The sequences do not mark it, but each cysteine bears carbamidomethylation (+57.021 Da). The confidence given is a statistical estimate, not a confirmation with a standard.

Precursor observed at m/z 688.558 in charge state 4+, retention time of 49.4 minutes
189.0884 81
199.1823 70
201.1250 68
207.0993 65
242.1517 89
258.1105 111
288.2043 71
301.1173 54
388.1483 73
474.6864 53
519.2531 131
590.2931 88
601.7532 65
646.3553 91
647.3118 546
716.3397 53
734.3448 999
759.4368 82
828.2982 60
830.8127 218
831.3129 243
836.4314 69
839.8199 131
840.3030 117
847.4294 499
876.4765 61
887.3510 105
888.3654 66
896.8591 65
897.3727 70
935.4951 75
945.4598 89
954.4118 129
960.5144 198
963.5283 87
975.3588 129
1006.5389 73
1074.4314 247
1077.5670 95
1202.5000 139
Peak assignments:
- 519.2531: y(4)
- 590.2931: y(5)
- 647.3118: y(6)
- 734.3448: y(7)
- 847.4294: y(8)
- 960.5144: y(9)
- 828.2982: b(6)
- 975.3588: b(7)
- 1074.4314: b(8)
- 1202.5000: b(9)
- 601.7532: b(9)(2+)
- 839.8199: b(14)(2+)
- 716.3397: y(7)-H2O
- 830.8127: b(14)-H2O(2+)
- 831.3129: b(14)-NH3(2+)
- 887.3510: b(15)-H2O(2+)
- 201.1250: internal SI
Putative peptide: MHFHDCFVQGCDGSILISGANTER
Reliability: 90%
Modifications: only the fixed ones; Calculated monoisotopic mass: 2750.1999 Da; Backbone bonds with an ion: 11 of 23; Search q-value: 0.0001

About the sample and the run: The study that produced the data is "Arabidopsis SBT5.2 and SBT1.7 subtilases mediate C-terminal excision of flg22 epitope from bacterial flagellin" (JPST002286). Sample details: organism: Arabidopsis thaliana; strain: Columbia; material: submerged culture medium; genotype: wild type; medium: B5 liquid medium with 1% sucrose; extract: Lys-C/trypsin digest. The peptides result from digestion with trypsin. Instrument and fragmentation method: Q Exactive, HCD.